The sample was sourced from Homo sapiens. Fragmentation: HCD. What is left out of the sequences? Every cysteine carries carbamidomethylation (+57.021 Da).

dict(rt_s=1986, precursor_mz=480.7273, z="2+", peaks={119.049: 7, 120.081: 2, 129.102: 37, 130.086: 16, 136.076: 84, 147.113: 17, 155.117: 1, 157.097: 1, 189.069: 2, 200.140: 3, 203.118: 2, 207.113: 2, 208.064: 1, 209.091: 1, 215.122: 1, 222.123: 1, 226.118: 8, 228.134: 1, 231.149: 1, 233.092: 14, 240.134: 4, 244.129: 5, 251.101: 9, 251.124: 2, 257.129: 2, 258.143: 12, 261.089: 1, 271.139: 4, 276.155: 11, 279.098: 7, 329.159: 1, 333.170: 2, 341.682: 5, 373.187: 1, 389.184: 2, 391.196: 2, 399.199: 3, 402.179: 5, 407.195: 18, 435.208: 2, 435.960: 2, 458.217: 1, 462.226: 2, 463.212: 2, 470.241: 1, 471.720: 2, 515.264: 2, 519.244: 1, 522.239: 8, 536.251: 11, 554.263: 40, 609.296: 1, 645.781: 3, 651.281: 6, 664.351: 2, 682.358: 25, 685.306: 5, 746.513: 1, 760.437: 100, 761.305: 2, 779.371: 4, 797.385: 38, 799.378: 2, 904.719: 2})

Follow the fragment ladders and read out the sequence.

Converting the precursor at m/z 480.7273 (2+) to neutral mass gives 959.440 Da.

y ladder as read from the C-terminus, with water plus a proton (19.018) as the base:
y1 147.113: +128.095 = K
y2 276.155: +129.042 = E
y? 682.358: +406.203 = a gap, not read here
y? 797.385: +115.027 = D
Last y ion to MH+: 163.06 = Y

Beginning at a proton (1.007), read the b ions from the N-terminus:
b2 279.098: +278.091 = a gap that could be D + Y, or F + M, or M + M(+15.99)
b3 407.195: +128.097 = K
b4 554.263: +147.068 = F
b5 685.306: +131.043 = M
End of the b ladder to MH+ - H2O: 257.13 = a gap that could be A + W, or E + K, or R + T

The spectrum matches YDKFMEK, whose calculated mass is 959.442 Da.

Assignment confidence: 99%
Identified fragments:
120.081 → imm F
129.102 → y1-H2O
130.086 → y1-NH3
136.076 → imm Y
147.113 → y1
244.129 → int DK
251.101 → a2
258.143 → y2-H2O
261.089 → b2-H2O
276.155 → y2
279.098 → b2
333.170 → y5-NH3++
341.682 → y5++
389.184 → b3-H2O
391.196 → int DKF
399.199 → y6++
407.195 → b3
471.720 → p-H2O++
522.239 → int DKFM
536.251 → b4-H2O
554.263 → b4
664.351 → y5-H2O
682.358 → y5
685.306 → b5
779.371 → y6-H2O
797.385 → y6